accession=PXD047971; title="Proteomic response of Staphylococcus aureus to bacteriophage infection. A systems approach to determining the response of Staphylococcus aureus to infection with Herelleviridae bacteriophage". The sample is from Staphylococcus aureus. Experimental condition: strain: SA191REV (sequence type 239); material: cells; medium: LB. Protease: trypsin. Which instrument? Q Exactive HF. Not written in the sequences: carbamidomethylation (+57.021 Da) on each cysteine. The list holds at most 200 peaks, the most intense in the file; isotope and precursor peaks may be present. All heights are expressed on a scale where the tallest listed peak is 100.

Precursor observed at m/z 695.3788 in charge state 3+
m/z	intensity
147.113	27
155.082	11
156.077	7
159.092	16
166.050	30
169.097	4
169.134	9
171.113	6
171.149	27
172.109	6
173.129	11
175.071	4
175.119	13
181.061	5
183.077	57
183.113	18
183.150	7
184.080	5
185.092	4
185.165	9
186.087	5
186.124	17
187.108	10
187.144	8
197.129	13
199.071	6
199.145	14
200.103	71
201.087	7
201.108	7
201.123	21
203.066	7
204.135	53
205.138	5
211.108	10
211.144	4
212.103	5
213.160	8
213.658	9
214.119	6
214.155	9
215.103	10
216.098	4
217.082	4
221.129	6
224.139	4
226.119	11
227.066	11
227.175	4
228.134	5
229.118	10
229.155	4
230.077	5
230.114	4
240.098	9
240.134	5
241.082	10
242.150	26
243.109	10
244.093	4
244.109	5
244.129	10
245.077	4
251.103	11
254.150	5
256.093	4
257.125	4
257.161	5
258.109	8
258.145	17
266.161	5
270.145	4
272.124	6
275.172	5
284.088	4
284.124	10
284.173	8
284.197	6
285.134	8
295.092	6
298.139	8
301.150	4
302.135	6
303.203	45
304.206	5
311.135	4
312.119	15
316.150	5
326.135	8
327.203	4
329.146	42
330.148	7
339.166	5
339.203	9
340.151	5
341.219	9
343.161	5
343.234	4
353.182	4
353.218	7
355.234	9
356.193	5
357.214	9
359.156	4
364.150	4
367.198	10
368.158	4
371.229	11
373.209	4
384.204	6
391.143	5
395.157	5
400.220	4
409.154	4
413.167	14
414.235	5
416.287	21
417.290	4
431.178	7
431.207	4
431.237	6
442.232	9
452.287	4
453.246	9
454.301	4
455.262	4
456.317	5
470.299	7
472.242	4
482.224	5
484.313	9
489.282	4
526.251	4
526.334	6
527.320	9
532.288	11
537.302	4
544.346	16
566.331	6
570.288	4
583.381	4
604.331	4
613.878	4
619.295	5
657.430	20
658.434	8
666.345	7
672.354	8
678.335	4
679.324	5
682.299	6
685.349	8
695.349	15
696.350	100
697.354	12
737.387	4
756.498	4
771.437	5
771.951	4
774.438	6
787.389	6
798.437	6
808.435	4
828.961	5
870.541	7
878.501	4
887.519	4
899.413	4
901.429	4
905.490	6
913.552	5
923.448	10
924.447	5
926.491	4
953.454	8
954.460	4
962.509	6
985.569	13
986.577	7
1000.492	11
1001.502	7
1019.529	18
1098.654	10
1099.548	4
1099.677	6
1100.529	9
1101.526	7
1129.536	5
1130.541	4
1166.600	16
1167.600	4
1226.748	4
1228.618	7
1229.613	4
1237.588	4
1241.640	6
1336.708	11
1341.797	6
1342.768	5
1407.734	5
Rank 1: AQEVDSIDKLDNVIQIVGK
Estimated confidence: confident
Chemical formula: C90H154N24O32 | Calculated mass: 2083.1161 Da | Error: -0.7 ppm | Matched intensity: 34% | Measured neutral mass: 2083.115 Da
Peak assignments:
y1: 147.113
a2: 172.109
b2-NH3: 183.077
b2-NH3 isotope: 184.080
y2-H2O: 186.124
y2-NH3: 187.108
b2: 200.103
b2 isotope: 201.108
y2: 204.135
y2 isotope: 205.138
int. VDS-H2O: 284.124
int. DSI-H2O: 298.139
a3: 301.150
int. VDS: 302.135
y3: 303.203
y3 isotope: 304.206
b3-H2O: 311.135
b3-NH3: 312.119
int. DSI: 316.150
int. NVI: 327.203
b3: 329.146
b3 isotope: 330.148
int. VIQ: 341.219
int. LDN: 343.161
int. IQI: 355.234
int. IDK: 357.214
y4: 416.287
y4 isotope: 417.290
int. EVDS: 431.178
int. LDNV: 442.232
int. VIQI: 454.301
int. NVIQ: 455.262
int. IDKL: 470.299
int. DKLD: 472.242
y5-NH3: 527.320
y5: 544.346
y11++: 613.878
y6: 657.430
y6 isotope: 658.434
y7: 756.498
y15++: 828.961
y8: 870.541
y16++: 878.501
y9: 985.569
y9 isotope: 986.577
y10: 1098.654
y11: 1226.748
Likely interfering peptide: EDGSDVFVHFSAIAEDGYK (3+), giving b2 245.077, y3 367.198, y4 482.224, y9 953.454, y10 1100.529, y11 1237.588